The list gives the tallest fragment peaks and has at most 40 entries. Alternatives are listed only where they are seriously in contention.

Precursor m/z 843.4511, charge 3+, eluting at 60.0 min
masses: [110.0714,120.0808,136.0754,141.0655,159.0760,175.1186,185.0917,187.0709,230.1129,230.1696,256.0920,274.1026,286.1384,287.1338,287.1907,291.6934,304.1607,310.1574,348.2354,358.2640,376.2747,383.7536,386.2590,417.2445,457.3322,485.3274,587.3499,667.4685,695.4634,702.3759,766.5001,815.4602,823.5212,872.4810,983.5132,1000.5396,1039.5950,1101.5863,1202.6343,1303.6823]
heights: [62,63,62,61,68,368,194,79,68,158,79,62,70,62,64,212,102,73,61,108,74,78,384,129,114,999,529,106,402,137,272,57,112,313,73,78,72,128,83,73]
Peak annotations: 175.1186: y1 +R; 304.1607: y2 +E; 417.2445: y3 +L; 587.3499: y5 +GL; 702.3759: y6 +D; 815.4602: y7 +L; 872.4810: y8 +G; 1000.5396: y9 +Q; 1101.5863: y10 +T; 1202.6343: y11 +T; 1303.6823: y12 +T; 287.1907: b1 +(tmt)-G; 386.2590: b2 +V; 485.3274: b3 +V; 695.4634: b5 +PL; 766.5001: b6 +A; 823.5212: b7 +G; 1039.5950: b9 +TD; 287.1338: y2-NH3; 983.5132: y9-NH3; 358.2640: a2; 457.3322: a3; 667.4685: a5; 141.0655: internal-GT-H2O; 159.0760: internal-GT; 187.0709: internal-GE; 230.1129: internal-TQ; 256.0920: internal-GTD-H2O; 274.1026: internal-GTD; 286.1384: internal-GLD; 230.1696: cleaved tag
Plausible peptides:
1. (tmt)-GVVPLAGTDGETTTQGLDGLLER - 99%
Chemical formula: C105[13C]4H183N28[15N]O39; Theoretical neutral mass: 2527.3333 Da; Mass error: -0.7 ppm; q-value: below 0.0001; From protein: Fructose-bisphosphate aldolase C (Aldoc, P05063); Position in protein: 112-134; Precursor neutral mass: 2527.331 Da

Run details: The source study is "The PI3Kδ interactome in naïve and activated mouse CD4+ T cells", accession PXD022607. The sample was taken from Mus musculus. Digestion: trypsin. Tandem mass spectra were obtained on Q Exactive Plus by means of HCD fragmentation.